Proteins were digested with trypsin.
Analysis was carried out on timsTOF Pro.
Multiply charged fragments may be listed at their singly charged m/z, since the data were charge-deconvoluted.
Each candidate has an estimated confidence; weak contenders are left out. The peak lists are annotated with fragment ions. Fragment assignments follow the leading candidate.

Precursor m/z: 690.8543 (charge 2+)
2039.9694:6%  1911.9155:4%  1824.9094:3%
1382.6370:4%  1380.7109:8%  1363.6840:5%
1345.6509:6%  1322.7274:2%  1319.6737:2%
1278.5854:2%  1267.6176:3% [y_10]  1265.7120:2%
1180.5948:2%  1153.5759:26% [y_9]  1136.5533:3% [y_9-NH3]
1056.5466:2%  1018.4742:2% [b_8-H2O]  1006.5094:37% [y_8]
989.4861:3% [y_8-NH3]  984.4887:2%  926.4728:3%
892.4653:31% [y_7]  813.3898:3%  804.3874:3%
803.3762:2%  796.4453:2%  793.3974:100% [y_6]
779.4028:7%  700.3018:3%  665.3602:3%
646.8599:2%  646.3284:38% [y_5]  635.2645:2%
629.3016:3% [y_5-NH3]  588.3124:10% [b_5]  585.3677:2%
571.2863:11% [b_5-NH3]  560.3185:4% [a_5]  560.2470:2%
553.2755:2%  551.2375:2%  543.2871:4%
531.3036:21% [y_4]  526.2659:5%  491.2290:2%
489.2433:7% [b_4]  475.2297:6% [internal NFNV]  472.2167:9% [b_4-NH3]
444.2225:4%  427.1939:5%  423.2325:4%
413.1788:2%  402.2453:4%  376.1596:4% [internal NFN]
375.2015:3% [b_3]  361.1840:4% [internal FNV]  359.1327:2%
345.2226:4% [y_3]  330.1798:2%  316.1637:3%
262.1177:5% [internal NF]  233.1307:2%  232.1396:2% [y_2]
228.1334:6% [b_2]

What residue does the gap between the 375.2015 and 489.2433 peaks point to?
The peaks are 114.0418 apart, matching asparagine (N) with residue mass 114.0429.

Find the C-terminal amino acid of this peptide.
Arginine [R].

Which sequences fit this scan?
LNFNVFDWLGR
Confidence: 99%

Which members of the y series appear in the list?
y2, y3, y4, y5, y6, y7, y8, y9 and y10.

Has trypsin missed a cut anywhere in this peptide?
None were missed.

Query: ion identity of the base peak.
The peak at m/z 793.3974 is the ion y_6, which here means the last 6 residues (FDWLGR), charge 1+.

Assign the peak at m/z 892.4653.
m/z 892.4653 represents y_7, namely the last 7 residues (VFDWLGR), charge 1+.